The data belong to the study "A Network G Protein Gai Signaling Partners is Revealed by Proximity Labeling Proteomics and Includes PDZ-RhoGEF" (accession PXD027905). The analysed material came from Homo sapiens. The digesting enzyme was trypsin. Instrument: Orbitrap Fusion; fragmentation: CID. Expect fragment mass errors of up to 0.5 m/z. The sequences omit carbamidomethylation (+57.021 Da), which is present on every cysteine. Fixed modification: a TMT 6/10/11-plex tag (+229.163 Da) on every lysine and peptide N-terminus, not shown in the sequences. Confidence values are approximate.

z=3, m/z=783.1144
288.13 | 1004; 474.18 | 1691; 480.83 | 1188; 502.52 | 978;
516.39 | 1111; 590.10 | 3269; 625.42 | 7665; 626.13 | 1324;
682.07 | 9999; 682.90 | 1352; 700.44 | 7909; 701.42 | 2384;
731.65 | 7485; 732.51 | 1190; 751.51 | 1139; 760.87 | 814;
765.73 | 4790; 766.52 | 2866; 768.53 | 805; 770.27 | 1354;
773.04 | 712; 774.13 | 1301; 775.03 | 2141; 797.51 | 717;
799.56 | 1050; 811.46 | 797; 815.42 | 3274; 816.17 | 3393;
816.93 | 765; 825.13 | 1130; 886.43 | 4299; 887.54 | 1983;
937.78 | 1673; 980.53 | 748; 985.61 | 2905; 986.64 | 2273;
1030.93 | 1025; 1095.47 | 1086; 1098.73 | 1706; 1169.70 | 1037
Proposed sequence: EDKEAFAIVSVPVSEIR (75%); else EDKEAFAIVSVPLSEVR (20%)
More than one sequence is compatible with the scan.
Annotated peaks (top candidate): 288.13 [y2], 474.18 [b2], 480.83 [b4(2+)], 516.39 [b5(2+)], 590.10 [b6(2+)], 625.42 [b7(2+) or y15(3+)], 682.07 [b8(2+)], 700.44 [y6], 701.42 [y6 iso1], 731.65 [b9(2+)], 775.03 [b10(2+)], 799.56 [y7], 815.42 [b11-H2O(2+)], 886.43 [y8], 887.54 [y8 iso1], 937.78 [y15(2+)], 985.61 [y9], 986.64 [y9 iso1], 1030.93 [b15(2+)], 1098.73 [y10], 1169.70 [y11]